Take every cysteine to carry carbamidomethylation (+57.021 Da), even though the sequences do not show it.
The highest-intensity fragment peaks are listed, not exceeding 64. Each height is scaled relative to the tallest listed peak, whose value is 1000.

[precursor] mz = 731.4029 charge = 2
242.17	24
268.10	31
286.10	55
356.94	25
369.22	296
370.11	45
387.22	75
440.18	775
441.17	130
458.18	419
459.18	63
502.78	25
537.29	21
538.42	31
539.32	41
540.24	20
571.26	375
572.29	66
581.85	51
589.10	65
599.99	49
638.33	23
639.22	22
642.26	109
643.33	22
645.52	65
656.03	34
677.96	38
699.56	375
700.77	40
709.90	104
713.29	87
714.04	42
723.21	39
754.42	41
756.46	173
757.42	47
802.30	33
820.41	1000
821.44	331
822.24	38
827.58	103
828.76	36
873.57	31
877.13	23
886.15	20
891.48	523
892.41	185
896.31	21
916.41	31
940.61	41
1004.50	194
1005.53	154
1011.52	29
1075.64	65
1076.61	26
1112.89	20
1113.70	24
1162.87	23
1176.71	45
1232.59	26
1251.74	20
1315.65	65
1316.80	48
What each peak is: 820.41 y7 | 440.18 b4-H2O | 891.48 y8 | 458.18 b4 | 571.26 b5 | 821.44 y7 iso1 | 369.22 b3-H2O | 1004.50 y9 | 892.41 y8 iso1 | 1005.53 y9 iso1 | 441.17 b4-H2O iso1 | 642.26 b6 | 387.22 b3 | 572.29 b5 iso1 | 1075.64 y10 | 645.52 y12²⁺ | 1315.65 b12 | 459.18 b4 iso1 | 286.10 b2 | 1316.80 b12 iso1 | 1176.71 y11 | 370.11 b3-H2O iso1 | 538.42 y10²⁺ | 268.10 b2-H2O | 1076.61 y10 iso1 | 502.78 y9²⁺ | 242.17 y2-H2O | 643.33 b6 iso1
Leading candidate: [+43.0058]-EITALAPSTM[+15.9949]KIK
Assignment confidence: fair
Alternative assignments: [+43.0058]-EITALAP[+15.9949]STMKIK (speculative)
The peaks do not settle the modification site.

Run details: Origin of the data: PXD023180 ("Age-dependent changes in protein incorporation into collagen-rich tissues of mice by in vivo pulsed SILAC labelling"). Origin (species): Mus musculus. Protein digestion was performed with trypsin. The peptide ions were fragmented by CID. Fragment masses are of low resolution, good to about 0.5 m/z.